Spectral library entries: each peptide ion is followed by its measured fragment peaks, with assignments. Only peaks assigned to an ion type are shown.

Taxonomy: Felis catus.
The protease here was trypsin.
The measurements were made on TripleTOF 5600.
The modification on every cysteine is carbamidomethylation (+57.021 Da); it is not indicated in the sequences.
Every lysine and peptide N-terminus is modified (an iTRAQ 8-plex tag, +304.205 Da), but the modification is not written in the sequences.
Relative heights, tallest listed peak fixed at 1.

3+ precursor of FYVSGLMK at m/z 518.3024
<peaks>
x=452.280 y=1.000 "b1+"
x=615.339 y=0.671 "b2+"
x=451.317 y=0.533 "y1+"
x=136.078 y=0.318 "Imm-Y"
x=582.357 y=0.297 "y2+"
x=587.345 y=0.205 "a2+"
x=424.287 y=0.166 "a1+"
x=858.454 y=0.159 "b5+"
x=305.211 y=0.129 "intact tag"
x=714.397 y=0.070 "b3+"
x=104.055 y=0.065 "Imm-M"
x=840.444 y=0.063 "b5-H2O+"
x=839.488 y=0.058 "y5+"
x=801.435 y=0.053 "b4+"
x=686.406 y=0.045 "a3+"
x=783.429 y=0.043 "b4-H2O+"
x=752.451 y=0.032 "y4+"
x=971.570 y=0.030 "b6+"
</peaks>
Confidence: 99%

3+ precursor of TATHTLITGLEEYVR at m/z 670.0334
<peaks>
x=110.074 y=1.000 "Imm-H"
x=798.440 y=0.625 "b5-H2O+"
x=966.481 y=0.533 "y8+"
x=816.447 y=0.513 "b5+"
x=578.348 y=0.478 "b3+"
x=1079.565 y=0.441 "y9+"
x=175.122 y=0.408 "y1+"
x=560.333 y=0.408 "b3-H2O+"
x=715.402 y=0.383 "b4+"
x=477.293 y=0.307 "b2+"
x=865.428 y=0.238 "y7+"
x=566.299 y=0.215 "y4+"
x=136.078 y=0.172 "Imm-Y"
x=911.523 y=0.148 "b6-H2O+"
x=695.342 y=0.144 "y5+"
x=406.257 y=0.139 "b1+"
x=788.451 y=0.122 "a5+"
x=697.392 y=0.116 "b4-H2O+"
x=1293.718 y=0.106 "y11+"
x=459.277 y=0.103 "b2-H2O+"
x=1192.637 y=0.102 "y10+"
x=257.160 y=0.088 "y2-NH3+"
</peaks>
Confidence: 99%

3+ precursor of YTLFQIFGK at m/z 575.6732
<peaks>
x=682.400 y=1.000 "b3+"
x=508.337 y=0.754 "y2+"
x=551.309 y=0.621 "b2-H2O+"
x=569.321 y=0.606 "b2+"
x=655.403 y=0.584 "y3+"
x=468.275 y=0.554 "b1+"
x=957.526 y=0.489 "b5+"
x=664.395 y=0.304 "b3-H2O+"
x=451.317 y=0.302 "y1+"
x=829.485 y=0.200 "b4+"
x=305.211 y=0.198 "intact tag"
x=654.407 y=0.160 "a3+"
x=440.279 y=0.147 "a1+"
x=801.479 y=0.103 "a4+"
x=768.490 y=0.096 "y4+"
x=638.370 y=0.073 "y3-NH3+"
x=929.534 y=0.042 "a5+"
x=1070.613 y=0.038 "b6+"
x=541.322 y=0.032 "a2+"
</peaks>
Confidence: 99%